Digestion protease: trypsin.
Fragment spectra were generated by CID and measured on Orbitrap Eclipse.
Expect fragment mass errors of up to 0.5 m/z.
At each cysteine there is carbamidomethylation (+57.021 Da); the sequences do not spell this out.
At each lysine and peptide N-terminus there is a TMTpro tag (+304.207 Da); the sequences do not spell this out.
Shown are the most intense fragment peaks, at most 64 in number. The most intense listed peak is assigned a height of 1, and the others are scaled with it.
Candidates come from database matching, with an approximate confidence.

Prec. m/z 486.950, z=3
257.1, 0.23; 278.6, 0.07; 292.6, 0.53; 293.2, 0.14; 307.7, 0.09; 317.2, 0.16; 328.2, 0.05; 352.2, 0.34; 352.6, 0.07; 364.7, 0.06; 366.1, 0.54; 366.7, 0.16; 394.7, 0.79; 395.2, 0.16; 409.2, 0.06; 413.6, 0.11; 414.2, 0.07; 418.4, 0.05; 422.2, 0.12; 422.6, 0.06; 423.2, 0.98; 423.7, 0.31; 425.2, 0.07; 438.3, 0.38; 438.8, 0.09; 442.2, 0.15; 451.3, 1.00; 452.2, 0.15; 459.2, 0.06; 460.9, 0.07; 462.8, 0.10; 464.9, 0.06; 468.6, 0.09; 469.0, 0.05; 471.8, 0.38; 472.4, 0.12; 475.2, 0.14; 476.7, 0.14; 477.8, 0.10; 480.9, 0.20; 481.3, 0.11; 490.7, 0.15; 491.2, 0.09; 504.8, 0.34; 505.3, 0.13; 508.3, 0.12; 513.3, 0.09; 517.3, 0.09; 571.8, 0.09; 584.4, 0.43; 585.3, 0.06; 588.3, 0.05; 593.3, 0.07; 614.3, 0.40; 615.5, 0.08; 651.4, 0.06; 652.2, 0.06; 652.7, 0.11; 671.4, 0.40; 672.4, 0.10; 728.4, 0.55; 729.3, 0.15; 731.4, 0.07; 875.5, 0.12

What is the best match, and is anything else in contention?
1. HAAFGGYK - confident, 99%

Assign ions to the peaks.
mz,ion
257.1,b2++
292.6,b3++
307.7,y2++
364.7,y4++
366.1,b4++
394.7,b5++
423.2,b6++
438.3,y5++
442.2,b1
451.3,y1
452.2,y1 iso1
480.9,precursor-H2O+++
504.8,b7++
513.3,b2
584.4,b3
585.3,b3 iso1
614.3,y2
615.5,y2 iso1
671.4,y3
672.4,y3 iso1
728.4,y4
729.3,y4 iso1
731.4,b4
875.5,y5

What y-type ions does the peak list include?
y1, y2, y3, y4 and y5.

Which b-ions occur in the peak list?
b1, b2, b3, b4, b5, b6 and b7.

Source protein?
Aldehyde dehydrogenase (KY5_0560, A0A291Q245), residues 466 to 473 (not unique: other genes encoding it, 1).

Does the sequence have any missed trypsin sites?
Zero.